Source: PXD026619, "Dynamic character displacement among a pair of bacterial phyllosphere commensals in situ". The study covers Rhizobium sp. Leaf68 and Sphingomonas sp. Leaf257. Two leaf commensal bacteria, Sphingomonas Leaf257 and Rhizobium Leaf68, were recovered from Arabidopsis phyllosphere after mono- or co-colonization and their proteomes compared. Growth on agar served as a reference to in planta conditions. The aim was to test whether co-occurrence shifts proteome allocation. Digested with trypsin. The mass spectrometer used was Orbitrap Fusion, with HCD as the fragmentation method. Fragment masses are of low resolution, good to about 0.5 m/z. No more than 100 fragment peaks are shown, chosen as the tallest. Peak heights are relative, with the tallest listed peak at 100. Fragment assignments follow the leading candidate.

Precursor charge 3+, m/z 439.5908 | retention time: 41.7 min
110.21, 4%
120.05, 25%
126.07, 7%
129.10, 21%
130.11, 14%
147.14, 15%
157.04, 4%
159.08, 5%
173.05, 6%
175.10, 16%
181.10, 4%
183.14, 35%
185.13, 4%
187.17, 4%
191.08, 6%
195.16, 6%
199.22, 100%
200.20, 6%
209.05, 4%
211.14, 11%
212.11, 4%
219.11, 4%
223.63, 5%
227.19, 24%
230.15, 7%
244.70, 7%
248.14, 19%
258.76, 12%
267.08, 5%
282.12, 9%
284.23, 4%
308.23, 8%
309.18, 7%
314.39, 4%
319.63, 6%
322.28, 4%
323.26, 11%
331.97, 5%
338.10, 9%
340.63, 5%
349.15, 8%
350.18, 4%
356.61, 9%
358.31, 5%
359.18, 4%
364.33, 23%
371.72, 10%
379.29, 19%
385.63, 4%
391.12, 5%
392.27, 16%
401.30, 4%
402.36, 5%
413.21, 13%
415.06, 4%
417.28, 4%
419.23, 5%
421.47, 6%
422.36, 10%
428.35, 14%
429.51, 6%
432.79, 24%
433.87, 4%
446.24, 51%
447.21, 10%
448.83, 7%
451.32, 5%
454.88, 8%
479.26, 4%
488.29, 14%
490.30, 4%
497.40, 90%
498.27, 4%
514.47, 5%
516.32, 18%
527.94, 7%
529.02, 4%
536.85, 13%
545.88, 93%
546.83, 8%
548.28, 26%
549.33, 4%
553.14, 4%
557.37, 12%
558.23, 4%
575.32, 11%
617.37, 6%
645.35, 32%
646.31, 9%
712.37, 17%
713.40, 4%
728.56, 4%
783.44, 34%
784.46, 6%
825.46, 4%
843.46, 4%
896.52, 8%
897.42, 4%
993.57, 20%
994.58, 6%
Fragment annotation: 199.22 a(2), 545.88 y(10) 2+, 497.40 y(9) 2+, 446.24 y(4), 783.44 y(7), 227.19 b(2), 364.33 y(10) 3+, 129.10 y(1)-H2O, 993.57 y(9), 248.14 y(2), 516.32 b(5)-H2O, 712.37 y(6), 175.10 y(3) 2+, 392.27 y(7) 2+, 147.14 y(1), 488.29 y(9)-H2O 2+, 536.85 y(10)-H2O 2+, 557.37 y(5)-H2O, 575.32 y(5), 371.72 b(7) 2+, 447.21 y(4) M+1, 356.61 y(6) 2+, 896.52 y(8), 349.15 y(3), 448.83 y(8) 2+, 230.15 y(2)-H2O, 784.46 y(7) M+1, 994.58 y(9) M+1, 897.42 y(8) M+1, 713.40 y(6) M+1, 558.23 y(5)-H2O M+1
Possible peptides:
1. ILPPIAHEPTTK (secure, 99%)
Mods: none
Formula: C61H101N15O17
Precursor mass error: +0.4 ppm
Intensity explained: 56%
Cleavages seen: 10 of 11
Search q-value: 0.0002
Neutral mass: 1315.751 Da